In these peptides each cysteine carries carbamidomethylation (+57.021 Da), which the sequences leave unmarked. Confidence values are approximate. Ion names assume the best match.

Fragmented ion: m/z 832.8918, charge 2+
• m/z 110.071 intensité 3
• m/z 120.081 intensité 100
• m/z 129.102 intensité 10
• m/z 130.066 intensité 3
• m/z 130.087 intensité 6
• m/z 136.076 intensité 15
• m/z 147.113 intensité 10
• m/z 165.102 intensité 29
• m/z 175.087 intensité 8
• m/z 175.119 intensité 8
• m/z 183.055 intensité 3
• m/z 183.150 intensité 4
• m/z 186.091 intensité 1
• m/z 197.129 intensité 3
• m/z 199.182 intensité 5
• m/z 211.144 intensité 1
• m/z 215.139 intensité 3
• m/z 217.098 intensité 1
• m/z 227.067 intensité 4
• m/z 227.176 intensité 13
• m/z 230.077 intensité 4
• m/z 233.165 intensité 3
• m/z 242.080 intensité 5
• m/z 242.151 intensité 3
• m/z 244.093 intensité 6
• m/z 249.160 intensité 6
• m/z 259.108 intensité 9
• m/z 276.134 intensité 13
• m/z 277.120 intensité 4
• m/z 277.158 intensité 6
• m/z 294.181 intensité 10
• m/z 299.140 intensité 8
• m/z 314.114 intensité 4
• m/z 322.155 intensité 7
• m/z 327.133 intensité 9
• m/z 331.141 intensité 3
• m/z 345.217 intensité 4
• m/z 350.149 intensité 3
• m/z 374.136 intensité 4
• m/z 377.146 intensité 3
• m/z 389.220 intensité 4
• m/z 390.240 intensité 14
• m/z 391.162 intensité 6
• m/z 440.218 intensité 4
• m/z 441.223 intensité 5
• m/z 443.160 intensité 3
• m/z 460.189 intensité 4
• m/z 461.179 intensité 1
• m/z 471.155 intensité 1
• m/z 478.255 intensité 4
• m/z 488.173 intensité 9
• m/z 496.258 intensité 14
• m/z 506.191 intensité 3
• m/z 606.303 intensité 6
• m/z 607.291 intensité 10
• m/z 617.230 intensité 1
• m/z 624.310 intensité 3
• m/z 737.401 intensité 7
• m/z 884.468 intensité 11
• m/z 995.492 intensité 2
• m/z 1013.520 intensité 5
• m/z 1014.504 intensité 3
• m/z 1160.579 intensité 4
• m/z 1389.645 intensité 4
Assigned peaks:
147.113,y1 +K
294.181,y2 +F
496.258,y3 +W[Oxidation]
624.310,y4 +Q
737.401,y5 +L
884.468,y6 +F
1013.520,y7 +E
1160.579,y8 +F
1389.645,y10 +DN
276.134,b2 +FQ
391.162,b3 +D
129.102,y1-H2O
130.087,y1-NH3
277.158,y2-NH3
606.303,y4-H2O
607.291,y4-NH3
995.492,y7-H2O
259.108,b2-NH3
374.136,b3-NH3
488.173,b4-NH3
230.077,int(DN)
242.151,int(LQ)
244.093,int(QD)
277.120,int(FE)
322.155,int(W[Oxidation]F-CO)
331.141,int(QW[Oxidation])
350.149,int(W[Oxidation]F)
377.146,int(DNF)
389.220,int(FLQ)
506.191,int(DNFE)
120.081,immonium F
What it could be:
#1 FQDNFEFLQW[Oxidation]FK 90%
Elemental formula: C82H105N17O21 | Mass error: +1.2 ppm | Cleavages seen: 10 of 11

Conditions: Species listed for the study: Spodoptera frugiperda and Trichoplusia ni. Sample details: strain: Sf21; material: cells; extract: tryptic peptides, high pH reversed-phase prefractionated; method: MaxQuant Andromeda peak list, HCD FTMS. The enzyme used for digestion was trypsin. Fragment m/z values are singly charged equivalents where a charge could be assigned, and as recorded otherwise.